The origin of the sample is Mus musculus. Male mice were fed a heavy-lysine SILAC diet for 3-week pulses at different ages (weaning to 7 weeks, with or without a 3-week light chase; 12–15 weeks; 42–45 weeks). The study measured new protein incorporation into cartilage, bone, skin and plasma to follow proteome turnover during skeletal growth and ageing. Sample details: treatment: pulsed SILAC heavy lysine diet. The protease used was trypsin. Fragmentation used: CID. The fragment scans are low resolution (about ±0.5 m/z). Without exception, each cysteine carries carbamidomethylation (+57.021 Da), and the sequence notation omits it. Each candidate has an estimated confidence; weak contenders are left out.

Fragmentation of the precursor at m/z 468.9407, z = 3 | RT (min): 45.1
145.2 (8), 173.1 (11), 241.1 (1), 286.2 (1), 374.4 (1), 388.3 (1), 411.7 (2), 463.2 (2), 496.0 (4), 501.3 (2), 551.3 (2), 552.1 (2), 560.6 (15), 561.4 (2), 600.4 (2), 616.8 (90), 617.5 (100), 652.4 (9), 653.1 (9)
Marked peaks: y8++ at 496.0, y9++ at 560.6, y10++ at 616.8, y11++ at 652.4, b2 at 173.1, y9-H2O++ at 551.3, a2 at 145.2
Putative peptide: TALENEFVLLKK
Conf.: confident
Other candidates: none close
PTMs: none
Chemical formula: C65H109N15O19
Theoretical neutral mass: 1403.8024 Da
Error: -1.5 ppm
Matched intensity: 53%
Cleavages seen: 4 of 11
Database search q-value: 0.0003
Protein: Keratin, type II cytoskeletal 79 (Krt79, Q8VED5)
Measured neutral mass: 1403.800 Da